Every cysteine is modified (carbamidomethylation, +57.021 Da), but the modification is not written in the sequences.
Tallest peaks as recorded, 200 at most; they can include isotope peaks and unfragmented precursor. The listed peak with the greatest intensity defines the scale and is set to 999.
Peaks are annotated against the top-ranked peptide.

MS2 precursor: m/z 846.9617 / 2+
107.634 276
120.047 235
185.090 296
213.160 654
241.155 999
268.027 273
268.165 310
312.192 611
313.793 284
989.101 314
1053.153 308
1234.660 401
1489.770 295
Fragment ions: 1234.66 = y12+; 241.16 = b2+; 312.19 = b3+; 1489.77 = b14+; 213.16 = a2+
Leading candidate: [Delta:H(2)C(2)]-TLAFTSVDLTNKATGK (confidence 0.40)
Observed mass: 1691.909 Da

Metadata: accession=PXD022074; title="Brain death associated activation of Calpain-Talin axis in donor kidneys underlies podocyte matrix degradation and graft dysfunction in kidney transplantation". The sample was sourced from Homo sapiens. Sample details: run type: fraction series; material: kidney cortex biopsy, pooled; fraction: gel slice 22. Peptides were generated by digestion with trypsin. These spectra were measured on Q Exactive HF.